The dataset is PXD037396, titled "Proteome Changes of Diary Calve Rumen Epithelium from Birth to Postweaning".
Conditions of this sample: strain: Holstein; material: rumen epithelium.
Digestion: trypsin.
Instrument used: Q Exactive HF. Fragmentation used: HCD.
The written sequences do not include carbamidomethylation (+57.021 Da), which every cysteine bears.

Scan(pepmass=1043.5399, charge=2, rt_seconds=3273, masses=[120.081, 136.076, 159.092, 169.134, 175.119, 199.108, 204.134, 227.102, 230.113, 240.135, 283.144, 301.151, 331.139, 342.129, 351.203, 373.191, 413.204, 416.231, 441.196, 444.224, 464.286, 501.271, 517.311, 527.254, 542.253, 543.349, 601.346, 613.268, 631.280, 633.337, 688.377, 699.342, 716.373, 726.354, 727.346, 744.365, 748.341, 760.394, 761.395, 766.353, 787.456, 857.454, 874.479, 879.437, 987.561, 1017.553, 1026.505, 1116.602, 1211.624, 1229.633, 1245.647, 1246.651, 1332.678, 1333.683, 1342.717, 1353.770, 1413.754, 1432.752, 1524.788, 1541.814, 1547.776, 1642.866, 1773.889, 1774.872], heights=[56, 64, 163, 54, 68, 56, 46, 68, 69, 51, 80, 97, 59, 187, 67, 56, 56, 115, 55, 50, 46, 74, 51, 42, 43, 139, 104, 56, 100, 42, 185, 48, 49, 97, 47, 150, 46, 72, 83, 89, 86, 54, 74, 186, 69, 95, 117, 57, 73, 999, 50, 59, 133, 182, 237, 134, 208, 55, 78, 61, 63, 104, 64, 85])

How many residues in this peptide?
Peptide length = 19 residues.

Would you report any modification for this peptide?
Nope.

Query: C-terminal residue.
Lysine, symbol K.

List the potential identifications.
ISGWTQALPDMVVSHLFGK, 99%

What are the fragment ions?
1229.633 y11; 1342.717 y12; 1413.754 y13; 688.377 y6; 159.092 imm W; 744.365 b7; 416.231 a4; 1642.866 y15; 601.346 y5; 301.151 internal TQA; 726.354 b7-H2O; 1017.553 y9; 1524.788 y14-NH3; 1211.624 y11-H2O; 230.113 internal TQ; 351.203 y3; 1541.814 y14; 331.139 internal SGW; 120.081 imm F; 857.454 b8; 240.135 b3-H2O; 444.224 b4; 716.373 a7; 727.346 b7-NH3; 204.134 y2; 464.286 y4

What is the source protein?
Protein NDRG1 (NDRG1, Q3SYX0), residues 180 to 198.